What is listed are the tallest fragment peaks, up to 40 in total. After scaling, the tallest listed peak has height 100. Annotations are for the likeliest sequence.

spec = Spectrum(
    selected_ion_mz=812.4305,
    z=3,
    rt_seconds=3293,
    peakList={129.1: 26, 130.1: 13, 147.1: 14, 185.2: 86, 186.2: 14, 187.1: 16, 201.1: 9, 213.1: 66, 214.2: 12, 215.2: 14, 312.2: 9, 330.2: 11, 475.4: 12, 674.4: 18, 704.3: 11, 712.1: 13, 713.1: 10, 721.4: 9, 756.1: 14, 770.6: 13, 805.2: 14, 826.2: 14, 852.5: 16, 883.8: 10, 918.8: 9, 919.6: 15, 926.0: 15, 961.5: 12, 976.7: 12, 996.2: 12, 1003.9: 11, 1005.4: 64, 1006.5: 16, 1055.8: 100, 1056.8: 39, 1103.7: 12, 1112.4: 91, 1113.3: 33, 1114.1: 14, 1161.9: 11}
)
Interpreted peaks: y1 = 147.1, y4 = 475.4, y13²⁺ = 712.1, y15²⁺ = 826.2, y16²⁺ = 883.8, y17²⁺ = 918.8, y18²⁺ = 976.7, y19²⁺ = 1005.4, y20²⁺ = 1055.8, y20³⁺ = 704.3, y21²⁺ = 1112.4, y22²⁺ = 1161.9, b2 = 213.1, y1-H2O = 129.1, y2-NH3 = 201.1, a2 = 185.2, y3-NH3 or y6²⁺ = 330.2
ID: IVITGDADIDHDQALAQAIKEAK (99%)
Chemical formula: C105H175N29O37
Mass error: -0.3 ppm
Matched intensity: 61%
From protein: Band 4.1-like protein 3 (Epb41l3, Q9WV92)
Protein positions: 881-903
Protein's organism: Mus musculus
Measured neutral mass: 2434.270 Da
Residues whose order the peaks leave open: I9-D10, H11-I19, K20-A22

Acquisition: The sample was prepared from Mus musculus. Conditions of this sample: strain: Swiss; material: brain synaptic membrane fraction; time: postnatal day 15; extract: immunoprecipitation, on-bead tryptic digest. Digestion of the proteins employed trypsin. Tandem mass spectra were obtained on Orbitrap Fusion Lumos by means of HCD fragmentation. Low-resolution MS/MS; allow 0.5 m/z on fragment masses.